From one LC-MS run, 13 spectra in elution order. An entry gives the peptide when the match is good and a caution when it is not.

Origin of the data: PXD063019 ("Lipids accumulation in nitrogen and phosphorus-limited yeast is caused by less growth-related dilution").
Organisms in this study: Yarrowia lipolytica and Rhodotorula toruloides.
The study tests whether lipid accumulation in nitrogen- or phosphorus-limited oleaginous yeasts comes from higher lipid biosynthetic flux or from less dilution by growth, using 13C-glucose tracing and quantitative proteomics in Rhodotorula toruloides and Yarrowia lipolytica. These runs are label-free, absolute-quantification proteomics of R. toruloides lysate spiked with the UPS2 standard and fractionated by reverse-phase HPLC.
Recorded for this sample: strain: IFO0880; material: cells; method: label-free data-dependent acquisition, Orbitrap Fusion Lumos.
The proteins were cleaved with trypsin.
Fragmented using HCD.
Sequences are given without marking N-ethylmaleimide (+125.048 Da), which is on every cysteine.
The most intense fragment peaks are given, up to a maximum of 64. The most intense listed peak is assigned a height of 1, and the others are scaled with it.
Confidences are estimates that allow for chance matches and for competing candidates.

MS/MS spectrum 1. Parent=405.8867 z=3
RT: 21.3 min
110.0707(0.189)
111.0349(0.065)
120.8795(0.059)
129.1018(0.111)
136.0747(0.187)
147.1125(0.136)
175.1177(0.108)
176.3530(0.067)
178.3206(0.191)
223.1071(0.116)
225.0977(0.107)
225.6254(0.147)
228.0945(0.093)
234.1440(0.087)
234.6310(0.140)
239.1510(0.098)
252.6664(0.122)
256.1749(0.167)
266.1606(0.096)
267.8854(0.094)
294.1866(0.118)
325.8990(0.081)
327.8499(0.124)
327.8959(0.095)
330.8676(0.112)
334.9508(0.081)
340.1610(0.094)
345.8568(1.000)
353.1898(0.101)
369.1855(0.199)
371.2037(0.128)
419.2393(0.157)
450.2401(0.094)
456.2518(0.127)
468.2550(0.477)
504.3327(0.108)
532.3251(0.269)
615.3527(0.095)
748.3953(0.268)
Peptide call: VRYLTDPSHK
How sure: good
Assigned peaks:
y1	147.11
y3	371.20
y4	468.26
y4++	234.63
b2	256.17
b3	419.24
b4	532.33
b6	748.40
y1-H2O	129.10
y2-H2O	266.16
y3-H2O	353.19
y4-H2O	450.24
y4-H2O++	225.63
b2-NH3	239.15
b5-H2O	615.35
int(SH)	225.10
Imm-H	110.07
Imm-Y	136.07

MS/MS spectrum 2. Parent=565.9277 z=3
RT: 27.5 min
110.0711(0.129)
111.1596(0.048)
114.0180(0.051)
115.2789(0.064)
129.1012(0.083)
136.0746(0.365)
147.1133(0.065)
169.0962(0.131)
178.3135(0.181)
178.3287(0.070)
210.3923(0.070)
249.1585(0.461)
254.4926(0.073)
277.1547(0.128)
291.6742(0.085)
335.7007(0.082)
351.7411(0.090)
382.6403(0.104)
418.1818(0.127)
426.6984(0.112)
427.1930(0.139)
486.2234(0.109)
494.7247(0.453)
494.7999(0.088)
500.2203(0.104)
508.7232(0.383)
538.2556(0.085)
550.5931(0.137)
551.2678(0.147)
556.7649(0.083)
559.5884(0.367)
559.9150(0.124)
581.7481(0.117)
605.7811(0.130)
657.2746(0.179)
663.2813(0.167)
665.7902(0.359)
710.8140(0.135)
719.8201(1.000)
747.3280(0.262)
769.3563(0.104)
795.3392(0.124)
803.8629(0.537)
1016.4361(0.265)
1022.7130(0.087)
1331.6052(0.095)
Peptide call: none found

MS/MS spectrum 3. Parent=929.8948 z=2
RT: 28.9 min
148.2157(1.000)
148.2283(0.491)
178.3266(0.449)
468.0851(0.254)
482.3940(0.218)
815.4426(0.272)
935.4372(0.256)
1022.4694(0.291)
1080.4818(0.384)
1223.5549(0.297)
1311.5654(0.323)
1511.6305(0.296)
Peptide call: EAFGGSSGSGSAGSAGMGGEAK
How sure: tentative
Assigned peaks:
y11	935.44
y12	1022.47
y15	1223.55
y19	1511.63

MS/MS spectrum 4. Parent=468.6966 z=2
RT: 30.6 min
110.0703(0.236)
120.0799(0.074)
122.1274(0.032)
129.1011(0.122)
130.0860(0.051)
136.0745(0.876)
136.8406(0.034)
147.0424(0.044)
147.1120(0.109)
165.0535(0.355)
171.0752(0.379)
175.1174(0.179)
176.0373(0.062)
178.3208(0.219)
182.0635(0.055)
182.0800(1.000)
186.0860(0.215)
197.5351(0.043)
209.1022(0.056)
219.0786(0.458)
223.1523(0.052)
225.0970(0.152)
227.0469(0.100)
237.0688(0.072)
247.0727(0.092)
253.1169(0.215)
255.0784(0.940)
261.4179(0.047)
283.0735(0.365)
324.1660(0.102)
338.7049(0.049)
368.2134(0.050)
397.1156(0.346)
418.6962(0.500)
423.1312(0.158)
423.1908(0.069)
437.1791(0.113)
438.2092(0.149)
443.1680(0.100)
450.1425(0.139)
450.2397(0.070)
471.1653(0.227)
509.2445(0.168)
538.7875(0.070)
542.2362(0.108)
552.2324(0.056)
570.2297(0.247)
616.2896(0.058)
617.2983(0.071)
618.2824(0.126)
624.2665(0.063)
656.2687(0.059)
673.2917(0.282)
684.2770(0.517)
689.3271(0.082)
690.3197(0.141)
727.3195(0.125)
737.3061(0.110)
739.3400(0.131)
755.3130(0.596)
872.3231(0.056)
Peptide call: no confident match

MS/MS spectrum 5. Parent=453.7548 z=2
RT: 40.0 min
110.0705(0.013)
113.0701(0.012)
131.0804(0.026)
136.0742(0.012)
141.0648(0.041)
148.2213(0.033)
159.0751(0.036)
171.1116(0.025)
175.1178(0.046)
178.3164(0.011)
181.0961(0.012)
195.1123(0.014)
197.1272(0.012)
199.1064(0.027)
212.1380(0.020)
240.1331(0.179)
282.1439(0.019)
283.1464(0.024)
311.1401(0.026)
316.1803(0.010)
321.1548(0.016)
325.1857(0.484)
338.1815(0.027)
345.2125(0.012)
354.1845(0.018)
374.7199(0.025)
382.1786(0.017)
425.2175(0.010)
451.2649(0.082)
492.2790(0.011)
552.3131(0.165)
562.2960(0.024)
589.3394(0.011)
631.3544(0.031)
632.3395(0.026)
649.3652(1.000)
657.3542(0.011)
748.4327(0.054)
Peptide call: GTVPTLYR
How sure: firm
Assigned peaks:
y1	175.12
y2	338.18
y3	451.26
y4	552.31
y5	649.37
y5++	325.19
y6	748.43
y6++	374.72
b2	159.08
y2-NH3	321.15
y5-H2O	631.35
y5-NH3	632.34
y5-H2O++	316.18
b2-H2O	141.06
b3-H2O	240.13
a2	131.08
int(PT-CO)	171.11
int(PT-H2O)	181.10
int(VP)	197.13
int(PT)	199.11
Imm-Y	136.07

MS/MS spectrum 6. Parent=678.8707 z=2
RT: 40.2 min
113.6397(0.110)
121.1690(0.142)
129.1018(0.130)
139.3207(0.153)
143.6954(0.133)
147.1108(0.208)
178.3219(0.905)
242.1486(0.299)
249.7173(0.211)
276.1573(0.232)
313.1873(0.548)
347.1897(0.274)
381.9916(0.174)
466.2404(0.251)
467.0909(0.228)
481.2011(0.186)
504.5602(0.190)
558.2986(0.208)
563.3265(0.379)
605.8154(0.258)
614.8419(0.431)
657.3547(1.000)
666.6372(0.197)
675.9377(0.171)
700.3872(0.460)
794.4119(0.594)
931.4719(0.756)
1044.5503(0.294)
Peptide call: no confident match

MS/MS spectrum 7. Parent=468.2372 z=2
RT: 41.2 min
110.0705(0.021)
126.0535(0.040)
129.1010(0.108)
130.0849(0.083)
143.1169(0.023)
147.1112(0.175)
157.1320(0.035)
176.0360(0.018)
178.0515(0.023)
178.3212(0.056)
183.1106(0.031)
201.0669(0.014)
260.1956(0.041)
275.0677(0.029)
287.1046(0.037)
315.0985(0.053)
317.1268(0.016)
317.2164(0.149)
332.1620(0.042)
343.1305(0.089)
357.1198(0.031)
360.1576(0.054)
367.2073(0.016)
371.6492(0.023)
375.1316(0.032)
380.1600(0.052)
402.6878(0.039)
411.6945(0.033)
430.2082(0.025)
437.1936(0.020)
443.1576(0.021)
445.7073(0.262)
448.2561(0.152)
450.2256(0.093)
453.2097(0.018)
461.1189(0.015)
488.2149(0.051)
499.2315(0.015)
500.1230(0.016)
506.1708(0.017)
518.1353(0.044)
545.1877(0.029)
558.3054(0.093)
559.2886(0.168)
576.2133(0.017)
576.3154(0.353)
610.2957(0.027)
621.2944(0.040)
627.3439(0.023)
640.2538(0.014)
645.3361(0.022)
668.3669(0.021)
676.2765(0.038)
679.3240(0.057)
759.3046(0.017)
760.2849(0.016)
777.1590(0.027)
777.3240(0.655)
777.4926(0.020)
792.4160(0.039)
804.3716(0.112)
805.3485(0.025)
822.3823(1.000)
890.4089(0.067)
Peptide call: unidentified

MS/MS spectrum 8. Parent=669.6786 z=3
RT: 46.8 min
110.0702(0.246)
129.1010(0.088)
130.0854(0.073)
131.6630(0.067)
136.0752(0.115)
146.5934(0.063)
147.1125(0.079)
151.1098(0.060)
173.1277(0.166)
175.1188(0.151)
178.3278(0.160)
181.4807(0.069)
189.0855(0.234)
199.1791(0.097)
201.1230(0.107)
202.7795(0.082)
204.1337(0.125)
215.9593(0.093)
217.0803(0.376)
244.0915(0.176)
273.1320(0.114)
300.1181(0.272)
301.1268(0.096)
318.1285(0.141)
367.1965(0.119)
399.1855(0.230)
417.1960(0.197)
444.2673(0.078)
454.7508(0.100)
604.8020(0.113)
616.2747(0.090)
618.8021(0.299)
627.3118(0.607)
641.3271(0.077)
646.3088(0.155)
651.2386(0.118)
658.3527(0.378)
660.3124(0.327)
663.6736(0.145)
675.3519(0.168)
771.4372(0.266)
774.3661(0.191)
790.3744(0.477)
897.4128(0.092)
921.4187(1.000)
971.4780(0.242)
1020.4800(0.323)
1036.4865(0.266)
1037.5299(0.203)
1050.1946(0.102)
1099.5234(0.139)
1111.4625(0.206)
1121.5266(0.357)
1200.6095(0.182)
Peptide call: RSSLDSPLDQHLGTVPER
How sure: good
Assigned peaks:
y1	175.12
y6	658.35
y7	771.44
y8++	454.75
b6	646.31
b9	971.48
b11++	618.80
b12++	675.35
y6-NH3	641.33
p-H2O+++	663.67
int(DSP)	300.12
Imm-H	110.07

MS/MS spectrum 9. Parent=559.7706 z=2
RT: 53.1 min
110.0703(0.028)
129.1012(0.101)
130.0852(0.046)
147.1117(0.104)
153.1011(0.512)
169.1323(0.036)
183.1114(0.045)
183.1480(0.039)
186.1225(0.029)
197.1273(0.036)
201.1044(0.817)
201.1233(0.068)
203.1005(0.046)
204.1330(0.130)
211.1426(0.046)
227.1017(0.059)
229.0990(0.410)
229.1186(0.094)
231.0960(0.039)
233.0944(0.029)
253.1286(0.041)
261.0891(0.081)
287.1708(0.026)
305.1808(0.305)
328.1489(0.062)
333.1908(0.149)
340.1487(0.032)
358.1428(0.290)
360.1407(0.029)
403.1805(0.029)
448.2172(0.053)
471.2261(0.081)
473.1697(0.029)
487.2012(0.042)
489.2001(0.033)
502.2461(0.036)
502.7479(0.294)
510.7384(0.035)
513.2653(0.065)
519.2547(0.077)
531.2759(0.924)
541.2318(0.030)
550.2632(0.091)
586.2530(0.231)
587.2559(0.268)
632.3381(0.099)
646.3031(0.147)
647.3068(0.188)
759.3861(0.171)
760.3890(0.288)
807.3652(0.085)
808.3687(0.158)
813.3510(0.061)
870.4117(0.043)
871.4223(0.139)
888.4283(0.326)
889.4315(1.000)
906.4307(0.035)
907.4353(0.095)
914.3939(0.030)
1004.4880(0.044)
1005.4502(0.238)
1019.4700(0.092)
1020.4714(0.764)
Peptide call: LDEELADWK
How sure: good
Assigned peaks:
y1	147.11
y2	333.19
y3	448.22
y4	519.25
y5	632.34
y8	1005.45
b2	229.12
b4	487.20
y1-H2O	129.10
y1-NH3	130.09
b3-H2O	340.15
a2	201.12

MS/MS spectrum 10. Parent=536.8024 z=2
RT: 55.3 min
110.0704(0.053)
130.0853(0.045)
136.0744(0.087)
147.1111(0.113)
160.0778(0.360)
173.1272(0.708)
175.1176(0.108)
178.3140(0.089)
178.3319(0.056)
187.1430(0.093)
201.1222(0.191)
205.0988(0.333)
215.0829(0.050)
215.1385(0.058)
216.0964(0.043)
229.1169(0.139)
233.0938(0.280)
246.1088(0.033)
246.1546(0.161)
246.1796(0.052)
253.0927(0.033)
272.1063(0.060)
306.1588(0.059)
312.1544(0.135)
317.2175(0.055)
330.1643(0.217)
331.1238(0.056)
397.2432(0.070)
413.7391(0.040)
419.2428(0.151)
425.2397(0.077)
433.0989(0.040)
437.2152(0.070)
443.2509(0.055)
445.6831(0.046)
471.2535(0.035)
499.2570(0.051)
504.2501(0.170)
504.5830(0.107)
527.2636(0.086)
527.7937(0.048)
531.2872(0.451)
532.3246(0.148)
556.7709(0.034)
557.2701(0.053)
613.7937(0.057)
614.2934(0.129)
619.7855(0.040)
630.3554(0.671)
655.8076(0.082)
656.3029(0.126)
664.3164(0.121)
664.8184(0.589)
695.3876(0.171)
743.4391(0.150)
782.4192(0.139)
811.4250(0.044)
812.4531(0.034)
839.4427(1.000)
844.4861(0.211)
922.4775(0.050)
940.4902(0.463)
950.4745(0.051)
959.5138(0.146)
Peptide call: IDTIVGLDAR
How sure: firm
Assigned peaks:
y1	175.12
y2	246.15
y5	531.29
y6	630.36
y7	743.44
y8	844.49
y9	959.51
b2	229.12
b3	330.16
b4	443.25
y8-H2O++	413.74
y9-H2O++	471.25
b3-H2O	312.15
b4-H2O	425.24
a2	201.12
p-H2O++	527.79
Likely also present: MTGSYLLMR [z=2] - b2 233.09, y2 306.16, y3 419.24, y4 532.32, y5 695.39, y6 782.42, y7 839.44, y8 940.49

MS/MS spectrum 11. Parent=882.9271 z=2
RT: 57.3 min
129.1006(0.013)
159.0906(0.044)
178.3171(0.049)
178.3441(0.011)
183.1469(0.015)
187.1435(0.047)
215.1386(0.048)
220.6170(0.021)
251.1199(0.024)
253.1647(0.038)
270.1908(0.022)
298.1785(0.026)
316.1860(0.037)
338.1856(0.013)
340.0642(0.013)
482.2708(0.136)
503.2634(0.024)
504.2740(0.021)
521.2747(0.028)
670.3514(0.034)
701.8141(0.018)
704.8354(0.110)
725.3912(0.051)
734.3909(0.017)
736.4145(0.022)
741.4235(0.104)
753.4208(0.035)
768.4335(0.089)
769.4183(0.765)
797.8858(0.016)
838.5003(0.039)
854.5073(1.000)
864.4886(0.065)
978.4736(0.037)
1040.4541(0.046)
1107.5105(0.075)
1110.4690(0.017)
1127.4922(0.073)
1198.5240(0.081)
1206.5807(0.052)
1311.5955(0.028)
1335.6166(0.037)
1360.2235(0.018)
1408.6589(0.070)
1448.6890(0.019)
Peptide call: LGWPLASSSSNSNTSTR
How sure: good
Assigned peaks:
y10	1040.45
y11	1127.49
y12	1198.52
y13	1311.60
y14	1408.66
y14++	704.84
y15++	797.89
b7	725.39
y11-NH3	1110.47
Imm-W	159.09

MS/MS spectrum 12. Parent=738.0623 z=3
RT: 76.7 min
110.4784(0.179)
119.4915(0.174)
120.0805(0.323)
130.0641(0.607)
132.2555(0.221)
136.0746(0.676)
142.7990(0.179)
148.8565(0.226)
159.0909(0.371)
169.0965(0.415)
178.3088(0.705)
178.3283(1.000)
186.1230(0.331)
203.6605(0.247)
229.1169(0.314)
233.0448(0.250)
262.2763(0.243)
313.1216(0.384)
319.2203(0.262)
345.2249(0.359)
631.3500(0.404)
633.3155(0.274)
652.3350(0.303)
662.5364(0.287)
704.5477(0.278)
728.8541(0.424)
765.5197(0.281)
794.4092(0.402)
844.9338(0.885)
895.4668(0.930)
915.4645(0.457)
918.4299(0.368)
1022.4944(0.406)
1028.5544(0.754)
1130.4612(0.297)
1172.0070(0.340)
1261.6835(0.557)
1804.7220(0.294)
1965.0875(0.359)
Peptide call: unknown

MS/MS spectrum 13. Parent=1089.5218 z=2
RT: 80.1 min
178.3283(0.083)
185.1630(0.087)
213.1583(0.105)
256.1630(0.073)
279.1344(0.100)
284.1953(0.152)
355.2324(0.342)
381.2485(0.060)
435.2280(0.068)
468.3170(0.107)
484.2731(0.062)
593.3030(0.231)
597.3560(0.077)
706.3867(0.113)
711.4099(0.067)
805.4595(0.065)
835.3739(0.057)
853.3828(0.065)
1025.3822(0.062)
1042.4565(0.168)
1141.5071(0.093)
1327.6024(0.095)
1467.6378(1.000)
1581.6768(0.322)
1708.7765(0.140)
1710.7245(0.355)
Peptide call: not identified